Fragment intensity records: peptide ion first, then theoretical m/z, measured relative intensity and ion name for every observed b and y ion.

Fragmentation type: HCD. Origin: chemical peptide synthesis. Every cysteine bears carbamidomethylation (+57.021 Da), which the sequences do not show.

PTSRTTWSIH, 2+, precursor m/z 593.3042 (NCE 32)
156.077 100 y1
269.161 5 y2
356.193 3 y3
830.416 4 b7
917.448 12 b8
1030.532 20 b9
1088.548 3 y9

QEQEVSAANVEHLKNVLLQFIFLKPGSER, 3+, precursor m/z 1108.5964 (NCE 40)
175.119 36 y1
258.108 65 b2
304.162 6 y2
386.167 15 b3
515.210 9 b4
545.268 100 y5
673.363 29 y6
786.447 26 y7
933.515 43 y8
1046.599 26 y9
1193.668 22 y10
1321.726 22 y11
1434.810 16 y12
1547.894 12 y13
1761.006 8 y15
1889.101 7 y16

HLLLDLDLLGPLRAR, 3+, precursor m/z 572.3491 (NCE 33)
175.119 4 y1
246.156 1 y2
251.150 42 b2
306.701 1 y5 2+
335.211 3 y6 2+
353.218 1 b6 2+
364.234 6 b3
391.753 1 y7 2+
402.257 1 y3
410.732 1 b7 2+
448.295 41 y8 2+
477.318 2 b4
505.809 2 y9 2+
562.351 26 y10 2+
592.345 4 b5
612.394 2 y5
619.864 11 y11 2+
669.415 4 y6
676.406 25 y12 2+
705.429 1 b6
732.948 100 y13 2+
735.446 1 b13 2+
770.964 1 b14 2+
782.500 1 y7
789.490 41 y14 2+
820.456 6 b7
895.584 1 y8
933.540 2 b8
1010.611 1 y9

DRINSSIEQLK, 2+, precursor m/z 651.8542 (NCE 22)
147.113 17 y1
260.197 15 y2
272.135 3 b2
388.255 13 y3
458.230 9 b8 2+
499.262 3 b4
517.298 5 y4
522.259 10 b9 2+
578.801 10 b10 2+
594.341 100 y10 2+
717.414 4 y6
786.410 10 b7
915.453 15 b8
1043.512 21 b9
1156.596 17 b10

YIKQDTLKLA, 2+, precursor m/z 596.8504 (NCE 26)
203.139 38 y2
277.155 31 b2
331.234 21 y3
405.250 9 b3
458.777 70 y8 2+
495.785 29 b8 2+
515.319 14 y9 2+
533.308 11 b4
545.366 10 y5
552.327 100 b9 2+
648.335 12 b5
660.393 12 y6
749.383 8 b6
788.451 21 y7
862.467 49 b7
916.546 62 y8
990.562 36 b8

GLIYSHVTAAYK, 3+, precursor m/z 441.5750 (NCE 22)
147.113 2 y1
171.113 14 b2
277.153 3 y5 2+
284.197 3 b3
310.176 1 y2
326.687 1 y6 2+
336.179 1 b6 2+
381.213 1 y3
395.216 9 y7 2+
436.237 1 b8 2+
438.732 18 y8 2+
447.260 1 b4
452.250 1 y4
520.264 59 y9 2+
553.298 4 y5
576.806 100 y10 2+
633.348 1 y11 2+
652.366 4 y6
789.425 2 y7
876.457 5 y8
1039.521 1 y9

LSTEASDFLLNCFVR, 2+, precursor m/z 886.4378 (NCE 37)
175.119 70 y1
201.123 32 b2
274.187 14 y2
421.256 18 y3
502.251 6 b5
581.286 23 y4
695.329 84 y5
808.413 91 y6
921.497 69 y7
1068.566 100 y8
1183.593 50 y9
1270.625 100 y10
1341.662 69 y11
1470.705 13 y12
1571.752 11 y13

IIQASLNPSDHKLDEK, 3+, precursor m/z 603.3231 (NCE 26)
147.113 2 y1
227.175 29 b2
276.155 13 y2
355.234 12 b3
385.214 2 y6 2+
391.182 2 y3
426.271 3 b4
504.266 2 y4
513.303 1 b5
534.770 12 y9 2+
591.791 8 y10 2+
632.361 1 y5
648.333 8 y11 2+
691.849 26 y12 2+
727.368 61 y13 2+
766.907 5 b14 2+
769.420 5 y6
791.397 100 y14 2+
847.939 14 y15 2+
884.447 1 y7
1068.532 12 y9
1182.575 3 y10